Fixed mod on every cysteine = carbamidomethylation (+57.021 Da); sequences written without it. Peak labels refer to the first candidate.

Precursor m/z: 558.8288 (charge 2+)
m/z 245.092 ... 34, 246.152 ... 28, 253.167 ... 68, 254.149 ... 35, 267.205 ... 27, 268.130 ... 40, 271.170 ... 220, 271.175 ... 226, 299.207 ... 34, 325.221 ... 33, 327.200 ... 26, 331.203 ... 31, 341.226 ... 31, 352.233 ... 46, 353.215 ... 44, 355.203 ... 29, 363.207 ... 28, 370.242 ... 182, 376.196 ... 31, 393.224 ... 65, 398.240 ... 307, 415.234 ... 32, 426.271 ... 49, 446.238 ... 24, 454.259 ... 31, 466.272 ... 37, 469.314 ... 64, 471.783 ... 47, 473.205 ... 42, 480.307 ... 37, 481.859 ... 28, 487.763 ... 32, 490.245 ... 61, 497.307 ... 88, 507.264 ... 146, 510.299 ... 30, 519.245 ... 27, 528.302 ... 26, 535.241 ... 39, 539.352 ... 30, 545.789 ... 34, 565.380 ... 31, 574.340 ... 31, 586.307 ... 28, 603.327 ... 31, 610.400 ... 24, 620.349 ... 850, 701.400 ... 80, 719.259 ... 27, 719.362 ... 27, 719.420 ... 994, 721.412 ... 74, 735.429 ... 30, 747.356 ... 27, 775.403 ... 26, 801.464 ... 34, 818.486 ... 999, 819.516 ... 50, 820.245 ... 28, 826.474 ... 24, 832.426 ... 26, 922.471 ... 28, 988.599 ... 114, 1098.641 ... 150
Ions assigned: y2 246.152, int VIN 327.200, a5 370.242, y3-NH3 376.196, y3 393.224, b5 398.240, int VVIN 426.271, int INFA 446.238, a6 469.314, y4-NH3 490.245, b6 497.307, y4 507.264, y5-NH3 603.327, b7 610.400, y5 620.349, y6 719.420, y7-NH3 801.464, y7 818.486, y9 988.599
Sequences that fit:
* GAGLVVINFAR - confident, 99%
Mods: none
Elemental formula: C51H85N15O13
Theoretical neutral mass: 1115.6451 Da
Precursor error: -1.9 ppm
Explained intensity: 66%
Cleavages seen: 7 of 10
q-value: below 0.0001
Source protein: D-xylose 1-dehydrogenase (CCNA_02738, A0A0H3C9W0)
Protein positions: 38-48
Organism: Caulobacter vibrioides
Neutral mass: 1115.643 Da
Order not fixed by the main ion series: G1-A2, G3-L4, A10-R11

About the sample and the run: The biological material was derived from Caulobacter vibrioides NA1000. Conditions of this sample: strain: NA1000; material: whole cells. Peptides were generated by digestion with trypsin. Recorded on timsTOF Pro.